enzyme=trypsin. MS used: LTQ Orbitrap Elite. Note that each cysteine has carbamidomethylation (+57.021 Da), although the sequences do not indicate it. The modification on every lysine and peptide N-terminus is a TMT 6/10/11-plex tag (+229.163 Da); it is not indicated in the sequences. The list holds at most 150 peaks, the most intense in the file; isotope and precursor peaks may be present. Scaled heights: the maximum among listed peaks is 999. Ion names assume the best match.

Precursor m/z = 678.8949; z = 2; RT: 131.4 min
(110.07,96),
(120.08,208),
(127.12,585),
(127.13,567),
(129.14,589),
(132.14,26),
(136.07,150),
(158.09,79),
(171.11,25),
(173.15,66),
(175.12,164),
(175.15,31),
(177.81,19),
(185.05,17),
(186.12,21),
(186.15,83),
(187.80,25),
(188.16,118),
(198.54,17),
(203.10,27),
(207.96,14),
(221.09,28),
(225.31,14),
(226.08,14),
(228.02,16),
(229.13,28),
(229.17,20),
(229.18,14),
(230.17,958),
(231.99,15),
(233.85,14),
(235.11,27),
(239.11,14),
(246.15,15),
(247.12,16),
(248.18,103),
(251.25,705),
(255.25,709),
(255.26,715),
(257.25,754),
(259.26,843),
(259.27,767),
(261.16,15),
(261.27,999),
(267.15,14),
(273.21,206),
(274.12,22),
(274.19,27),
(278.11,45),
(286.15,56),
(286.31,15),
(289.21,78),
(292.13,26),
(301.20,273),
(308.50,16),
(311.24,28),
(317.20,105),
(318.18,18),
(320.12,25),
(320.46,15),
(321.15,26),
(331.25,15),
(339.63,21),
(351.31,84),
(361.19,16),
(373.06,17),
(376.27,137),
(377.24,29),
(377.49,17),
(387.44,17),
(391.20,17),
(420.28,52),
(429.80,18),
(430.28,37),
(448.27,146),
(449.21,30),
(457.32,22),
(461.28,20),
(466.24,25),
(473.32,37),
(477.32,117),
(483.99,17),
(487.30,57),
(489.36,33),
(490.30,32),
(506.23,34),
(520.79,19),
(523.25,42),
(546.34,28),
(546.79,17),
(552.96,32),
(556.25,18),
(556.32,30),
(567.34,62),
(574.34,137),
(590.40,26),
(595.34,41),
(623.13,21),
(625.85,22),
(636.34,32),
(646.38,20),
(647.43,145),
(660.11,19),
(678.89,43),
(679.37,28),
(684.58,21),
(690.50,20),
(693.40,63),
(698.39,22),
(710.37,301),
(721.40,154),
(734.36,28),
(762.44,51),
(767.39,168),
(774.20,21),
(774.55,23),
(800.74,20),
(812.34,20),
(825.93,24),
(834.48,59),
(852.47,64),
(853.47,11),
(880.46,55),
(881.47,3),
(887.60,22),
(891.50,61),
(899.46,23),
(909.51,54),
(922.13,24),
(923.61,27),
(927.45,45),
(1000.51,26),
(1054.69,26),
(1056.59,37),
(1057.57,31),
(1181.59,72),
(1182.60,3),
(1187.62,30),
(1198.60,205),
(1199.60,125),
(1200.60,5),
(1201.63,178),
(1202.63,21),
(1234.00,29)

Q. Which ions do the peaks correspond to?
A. imm. F = 120.08; reporter = 127.12; reporter = 127.13; reporter = 129.14; cleaved tag = 230.17; a1 = 273.21; b1 = 301.20; y1 = 376.27; a2 = 420.28; b2 = 448.27; y2 = 477.32; a3 = 567.34; y3 = 590.40; b3 = 595.34; y4 = 647.43; parent++ = 678.89; b4 = 710.37; y5 = 762.44; b5 = 767.39; a6 = 852.47; a6 iso1 = 853.47; b6 = 880.46; b6 iso1 = 881.47; y6-H2O = 891.50; y6 = 909.51; y7 = 1056.59

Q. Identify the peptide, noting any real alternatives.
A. AFFDGITK, very strong
Apparently also in the isolation window: SLGSFLGYGAR (2+), giving y1 = 175.12; y2 = 246.15; b2 = 430.28; y4 = 466.24; b3 = 487.30; y5 = 523.25; b4 = 574.34; y6 = 636.34; b5 = 721.40; b6 = 834.48